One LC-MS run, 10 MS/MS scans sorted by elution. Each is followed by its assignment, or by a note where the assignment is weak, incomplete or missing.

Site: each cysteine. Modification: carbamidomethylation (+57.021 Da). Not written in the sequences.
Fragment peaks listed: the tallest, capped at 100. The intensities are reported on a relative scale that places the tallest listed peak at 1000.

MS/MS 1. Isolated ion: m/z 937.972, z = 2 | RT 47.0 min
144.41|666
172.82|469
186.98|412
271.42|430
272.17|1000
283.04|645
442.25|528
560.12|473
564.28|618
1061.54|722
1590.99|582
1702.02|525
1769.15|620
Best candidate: ISSGVNQQQQQLYEPR - weak, 60%
Ions assigned:
y2: 272.17
y4: 564.28
y8: 1061.54

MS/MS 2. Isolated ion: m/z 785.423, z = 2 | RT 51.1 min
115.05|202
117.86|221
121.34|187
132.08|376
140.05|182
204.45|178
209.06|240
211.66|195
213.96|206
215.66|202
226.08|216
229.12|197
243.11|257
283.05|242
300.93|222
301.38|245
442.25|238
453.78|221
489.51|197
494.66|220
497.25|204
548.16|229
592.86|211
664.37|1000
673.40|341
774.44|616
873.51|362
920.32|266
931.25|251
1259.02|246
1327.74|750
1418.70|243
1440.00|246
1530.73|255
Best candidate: NQPGGGSVVTTQVIRG - strong, 90%
Intensity explained: 37%; Cleavages seen: 4 of 15; Residues whose order the peaks leave open: N1-Q2, P3-V8, T11-G16
Ions assigned:
y6: 673.40
y7: 774.44
y8: 873.51
y14: 1327.74
y14++: 664.37
b2: 243.11
b2-NH3: 226.08

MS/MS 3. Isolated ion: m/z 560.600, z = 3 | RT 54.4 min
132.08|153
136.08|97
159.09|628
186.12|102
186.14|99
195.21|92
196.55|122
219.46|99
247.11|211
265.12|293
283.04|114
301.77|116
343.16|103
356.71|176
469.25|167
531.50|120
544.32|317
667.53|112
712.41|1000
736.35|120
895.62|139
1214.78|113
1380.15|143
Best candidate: EYWENVM[Oxidation]PASGRPK - weak, 60%
Ions assigned:
y5: 544.32
y7: 712.41
y7++: 356.71
a2: 265.12
internal ENV: 343.16
internal PASGR: 469.25
immonium Y: 136.08
immonium W: 159.09

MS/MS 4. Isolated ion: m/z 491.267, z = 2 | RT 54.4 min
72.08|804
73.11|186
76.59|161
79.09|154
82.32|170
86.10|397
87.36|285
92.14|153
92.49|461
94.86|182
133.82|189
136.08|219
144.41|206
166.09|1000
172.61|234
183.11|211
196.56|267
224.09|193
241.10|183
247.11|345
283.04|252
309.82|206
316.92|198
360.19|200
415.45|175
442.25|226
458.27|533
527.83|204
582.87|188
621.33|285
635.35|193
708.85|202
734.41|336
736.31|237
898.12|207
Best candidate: ISRTYWR - moderate, 75%
Ions assigned:
b4: 458.27
b5: 621.33
b2-H2O: 183.11
immonium L/I: 86.10
immonium Y: 136.08

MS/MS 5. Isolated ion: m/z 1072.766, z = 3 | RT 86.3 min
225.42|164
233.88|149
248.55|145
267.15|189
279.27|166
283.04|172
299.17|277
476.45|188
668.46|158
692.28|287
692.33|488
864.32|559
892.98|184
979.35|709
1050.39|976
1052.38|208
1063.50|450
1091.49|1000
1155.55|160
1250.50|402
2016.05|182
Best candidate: FFTDNRFYPNTCCNESIADGDCNENR - weak, 60%
Ions assigned:
y5: 692.28
y7: 864.32
y8: 979.35
y9: 1050.39
y11: 1250.50
b8: 1091.49
a2: 267.15
a8: 1063.50

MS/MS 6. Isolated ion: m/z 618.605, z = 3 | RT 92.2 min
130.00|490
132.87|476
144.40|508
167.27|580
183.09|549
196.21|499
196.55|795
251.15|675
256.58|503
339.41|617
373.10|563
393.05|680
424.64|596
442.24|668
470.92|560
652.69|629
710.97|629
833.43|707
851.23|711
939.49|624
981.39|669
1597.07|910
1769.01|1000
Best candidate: HIPGSSFFDIDECSDK - weak, 60%
Ions assigned:
y8: 981.39
b2: 251.15

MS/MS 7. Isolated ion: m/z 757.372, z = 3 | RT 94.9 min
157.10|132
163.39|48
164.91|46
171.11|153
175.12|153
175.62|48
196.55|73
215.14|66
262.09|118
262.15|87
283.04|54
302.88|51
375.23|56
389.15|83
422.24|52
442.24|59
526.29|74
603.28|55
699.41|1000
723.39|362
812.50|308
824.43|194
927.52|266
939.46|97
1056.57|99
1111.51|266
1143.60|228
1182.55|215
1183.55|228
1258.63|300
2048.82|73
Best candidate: AVTCIDLTTLAGDDTPSNIHR - strong, 90%
Intensity explained: 35%; Cleavages seen: 7 of 20; Protein match: Deoxyribose-phosphate aldolase (DERA, A0A671TPJ9); Residues whose order the peaks leave open: A1-V2, T3-L10, G12-D13, P16-H20
Ions assigned:
y1: 175.12
y6: 723.39
y7: 824.43
y8: 939.46
y10: 1111.51
y11: 1182.55
b2: 171.11
internal CID: 389.15
y11 13C: 1183.55

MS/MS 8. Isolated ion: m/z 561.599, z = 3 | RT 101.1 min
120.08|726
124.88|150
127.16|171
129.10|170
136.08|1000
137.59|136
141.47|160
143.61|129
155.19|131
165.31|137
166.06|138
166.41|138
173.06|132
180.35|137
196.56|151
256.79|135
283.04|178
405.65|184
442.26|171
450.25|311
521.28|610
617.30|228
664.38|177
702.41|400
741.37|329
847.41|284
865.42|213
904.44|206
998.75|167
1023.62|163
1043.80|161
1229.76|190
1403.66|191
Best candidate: ASSIEQYYGYAGAFR - strong, 90%
Intensity explained: 40%; Cleavages seen: 4 of 14; Residues whose order the peaks leave open: A1-Y7, G9-Y10, G12-R15
Ions assigned:
y4: 450.25
y5: 521.28
y7: 741.37
y8: 904.44
immonium F: 120.08
immonium Y: 136.08

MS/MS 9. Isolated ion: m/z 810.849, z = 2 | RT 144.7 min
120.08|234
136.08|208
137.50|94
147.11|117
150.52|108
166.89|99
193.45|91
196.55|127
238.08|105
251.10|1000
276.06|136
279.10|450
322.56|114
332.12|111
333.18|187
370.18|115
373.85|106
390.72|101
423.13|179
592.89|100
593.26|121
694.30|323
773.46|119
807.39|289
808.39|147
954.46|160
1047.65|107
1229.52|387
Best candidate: DYIDCFLTEMGEK - very strong, 99%
Intensity explained: 70%; Cleavages seen: 8 of 12; Protein match: Cytochrome P450 2J6-like (LOC115591998, A0A671W4V2); Residues whose order the peaks leave open: D1-Y2, D4-C5, E9-M10, G11-E12
Ions assigned:
y1: 147.11
y3: 333.18
y5: 593.26
y6: 694.30
y7: 807.39
y8: 954.46
y10: 1229.52
b2: 279.10
a2: 251.10
internal DC: 276.06
internal DCF: 423.13
immonium F: 120.08
immonium Y: 136.08

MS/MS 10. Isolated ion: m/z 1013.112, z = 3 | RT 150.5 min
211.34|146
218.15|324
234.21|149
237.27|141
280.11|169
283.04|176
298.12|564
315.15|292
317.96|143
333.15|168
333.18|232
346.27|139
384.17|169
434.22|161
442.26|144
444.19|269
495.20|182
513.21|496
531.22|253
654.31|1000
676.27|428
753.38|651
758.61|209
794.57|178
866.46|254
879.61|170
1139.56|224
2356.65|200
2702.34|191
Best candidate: [Acetyl]-SWQSYVENLMADGSCQDSAIVGYTDAK - strong, 90%
Intensity explained: 66%; Cleavages seen: 9 of 26; Protein match: Profilin (PFN2, A0A671ULN2); Residues whose order the peaks leave open: S1-Q3, Y5-Q16, D17-A19, G22-Y23, A26-K27
Ions assigned:
y2: 218.15
y3: 333.18
y4: 434.22
y6: 654.31
y7: 753.38
y8: 866.46
y11: 1139.56
b3: 444.19
b4: 531.22
b2-H2O: 298.12
b4-H2O: 513.21
b5-H2O: 676.27
internal WQ: 315.15

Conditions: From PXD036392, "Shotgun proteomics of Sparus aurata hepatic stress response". Species: Sparus aurata. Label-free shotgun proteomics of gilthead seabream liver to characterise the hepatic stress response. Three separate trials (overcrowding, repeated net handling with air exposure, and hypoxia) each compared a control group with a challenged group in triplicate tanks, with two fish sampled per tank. Experimental condition: material: liver; trial: net handling; time: 45 days. Proteolysis was carried out with trypsin. The measurements were made on Q Exactive.